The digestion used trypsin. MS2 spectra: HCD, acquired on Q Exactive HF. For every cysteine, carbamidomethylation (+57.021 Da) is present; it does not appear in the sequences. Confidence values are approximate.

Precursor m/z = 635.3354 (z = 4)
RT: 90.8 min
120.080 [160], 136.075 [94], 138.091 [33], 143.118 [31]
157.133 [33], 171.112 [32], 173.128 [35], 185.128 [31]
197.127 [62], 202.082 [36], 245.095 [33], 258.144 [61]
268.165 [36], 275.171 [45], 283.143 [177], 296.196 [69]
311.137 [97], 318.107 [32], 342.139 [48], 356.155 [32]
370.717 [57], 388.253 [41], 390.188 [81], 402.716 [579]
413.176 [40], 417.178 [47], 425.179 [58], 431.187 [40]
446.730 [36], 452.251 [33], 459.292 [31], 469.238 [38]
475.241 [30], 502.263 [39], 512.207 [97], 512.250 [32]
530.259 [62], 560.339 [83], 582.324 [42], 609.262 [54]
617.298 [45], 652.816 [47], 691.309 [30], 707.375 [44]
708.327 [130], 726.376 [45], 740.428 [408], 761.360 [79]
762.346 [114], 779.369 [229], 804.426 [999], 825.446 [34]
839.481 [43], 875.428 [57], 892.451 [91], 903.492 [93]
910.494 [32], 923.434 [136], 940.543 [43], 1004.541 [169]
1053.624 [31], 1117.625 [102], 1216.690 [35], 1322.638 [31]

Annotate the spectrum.
imm. F (120.08), imm. Y (136.08), y3(2+) (138.09), int VA-28 (143.12), int AL-28 (157.13), int VA (171.11), int AL (185.13), int PV (197.13), int NS (202.08), int PM(+15.99) (245.10), y3-17 (258.14), int PVA (268.17), y3 (275.17), a2 (283.14), b2 (311.14), y8-64(2+) (370.72), y4 (388.25), y8(2+) (402.72), int PM(+15.99)TA (417.18), b3 (425.18), y9(2+) (452.25), y5 (459.29), b4 (512.21), int PM(+15.99)TAL (530.26), y6 (560.34), b5 (609.26), b6-17 (691.31), y7 (707.38), b6 (708.33), y8-64 (740.43), b7-18 (761.36), b7-17 (762.35), b7 (779.37), y8 (804.43), b8-17 (875.43), b8 (892.45), y9 (903.49), y10-64 (940.54), y10 (1004.54), y11-64 (1053.62), y11 (1117.63), y12 (1216.69), b14 (1322.64)

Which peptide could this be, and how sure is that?
1) FYNSPVALGSGASAVLTVPM(+15.99)TALGAK, very high, 99%